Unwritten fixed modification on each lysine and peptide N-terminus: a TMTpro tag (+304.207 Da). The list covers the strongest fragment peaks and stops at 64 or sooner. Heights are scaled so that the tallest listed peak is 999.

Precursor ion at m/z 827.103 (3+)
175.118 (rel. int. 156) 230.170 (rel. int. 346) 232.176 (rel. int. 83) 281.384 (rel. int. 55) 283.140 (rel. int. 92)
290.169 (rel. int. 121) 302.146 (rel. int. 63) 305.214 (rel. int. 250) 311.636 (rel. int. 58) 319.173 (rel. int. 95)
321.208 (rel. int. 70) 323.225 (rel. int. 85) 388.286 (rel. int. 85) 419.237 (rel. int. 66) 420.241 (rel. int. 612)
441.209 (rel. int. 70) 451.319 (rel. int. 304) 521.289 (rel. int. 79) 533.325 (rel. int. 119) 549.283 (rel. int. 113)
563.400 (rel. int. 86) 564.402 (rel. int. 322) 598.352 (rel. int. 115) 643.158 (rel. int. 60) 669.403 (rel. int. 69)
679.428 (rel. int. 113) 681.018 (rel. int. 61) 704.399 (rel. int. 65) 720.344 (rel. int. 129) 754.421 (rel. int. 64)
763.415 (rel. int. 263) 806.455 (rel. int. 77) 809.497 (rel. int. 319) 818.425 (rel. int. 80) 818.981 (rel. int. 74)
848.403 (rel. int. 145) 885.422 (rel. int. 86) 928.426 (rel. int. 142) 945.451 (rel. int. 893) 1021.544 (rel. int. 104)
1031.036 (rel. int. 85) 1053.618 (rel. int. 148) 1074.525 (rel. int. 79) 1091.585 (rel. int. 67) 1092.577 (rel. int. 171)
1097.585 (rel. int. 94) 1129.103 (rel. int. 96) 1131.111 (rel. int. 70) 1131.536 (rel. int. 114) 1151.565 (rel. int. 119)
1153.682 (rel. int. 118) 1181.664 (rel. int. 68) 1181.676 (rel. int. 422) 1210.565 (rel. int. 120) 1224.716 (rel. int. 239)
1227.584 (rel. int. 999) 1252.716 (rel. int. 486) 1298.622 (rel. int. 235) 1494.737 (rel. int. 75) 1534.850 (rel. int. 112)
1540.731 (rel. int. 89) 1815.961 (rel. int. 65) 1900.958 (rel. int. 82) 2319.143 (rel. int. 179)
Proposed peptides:
1. DSKNQAPGQPGASQWGSR: 99%
Calculated monoisotopic mass: 2478.2861 Da | Explained intensity: 53% | Backbone bonds with an ion: 10 of 17 | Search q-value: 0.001 | Observed mass: 2478.287 Da
Fragment matches:
175.118 (rel. int. 156)[y1] 230.170 (rel. int. 346)[n/a] 232.176 (rel. int. 83)[n/a] 281.384 (rel. int. 55)[n/a] 283.140 (rel. int. 92)[PGQ internal]
290.169 (rel. int. 121)[n/a] 302.146 (rel. int. 63)[y3-NH3] 305.214 (rel. int. 250)[whole tag] 311.636 (rel. int. 58)[n/a] 319.173 (rel. int. 95)[y3]
321.208 (rel. int. 70)[n/a] 323.225 (rel. int. 85)[n/a] 388.286 (rel. int. 85)[n/a] 419.237 (rel. int. 66)[n/a] 420.241 (rel. int. 612)[b1]
441.209 (rel. int. 70)[PGASQ internal] 451.319 (rel. int. 304)[n/a] 521.289 (rel. int. 79)[n/a] 533.325 (rel. int. 119)[n/a] 549.283 (rel. int. 113)[n/a]
563.400 (rel. int. 86)[n/a] 564.402 (rel. int. 322)[n/a] 598.352 (rel. int. 115)[n/a] 643.158 (rel. int. 60)[n/a] 669.403 (rel. int. 69)[n/a]
679.428 (rel. int. 113)[n/a] 681.018 (rel. int. 61)[n/a] 704.399 (rel. int. 65)[n/a] 720.344 (rel. int. 129)[y6] 754.421 (rel. int. 64)[n/a]
763.415 (rel. int. 263)[n/a] 806.455 (rel. int. 77)[n/a] 809.497 (rel. int. 319)[n/a] 818.425 (rel. int. 80)[n/a] 818.981 (rel. int. 74)[n/a]
848.403 (rel. int. 145)[y8] 885.422 (rel. int. 86)[n/a] 928.426 (rel. int. 142)[y9-NH3] 945.451 (rel. int. 893)[y9] 1021.544 (rel. int. 104)[n/a]
1031.036 (rel. int. 85)[n/a] 1053.618 (rel. int. 148)[b4] 1074.525 (rel. int. 79)[n/a] 1091.585 (rel. int. 67)[n/a] 1092.577 (rel. int. 171)[n/a]
1097.585 (rel. int. 94)[n/a] 1129.103 (rel. int. 96)[n/a] 1131.111 (rel. int. 70)[n/a] 1131.536 (rel. int. 114)[n/a] 1151.565 (rel. int. 119)[n/a]
1153.682 (rel. int. 118)[a5] 1181.664 (rel. int. 68)[n/a] 1181.676 (rel. int. 422)[b5] 1210.565 (rel. int. 120)[y12-NH3] 1224.716 (rel. int. 239)[a6]
1227.584 (rel. int. 999)[y12] 1252.716 (rel. int. 486)[b6] 1298.622 (rel. int. 235)[y13] 1494.737 (rel. int. 75)[n/a] 1534.850 (rel. int. 112)[b9]
1540.731 (rel. int. 89)[y15] 1815.961 (rel. int. 65)[n/a] 1900.958 (rel. int. 82)[n/a] 2319.143 (rel. int. 179)[n/a]

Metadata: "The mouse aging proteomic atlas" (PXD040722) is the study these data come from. Organism of origin: Mus musculus. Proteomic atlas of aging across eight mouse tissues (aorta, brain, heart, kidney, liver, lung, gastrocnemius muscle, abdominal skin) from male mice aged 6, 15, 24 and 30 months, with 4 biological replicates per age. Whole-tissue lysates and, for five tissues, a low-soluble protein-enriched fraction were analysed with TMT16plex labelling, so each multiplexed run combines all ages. Recorded for this sample: strain: C57BL/6J; genotype: wild type; mixed in run: ages 6, 15, 24 and 30 months. The digesting enzyme was trypsin. Recorded on Orbitrap Fusion Lumos.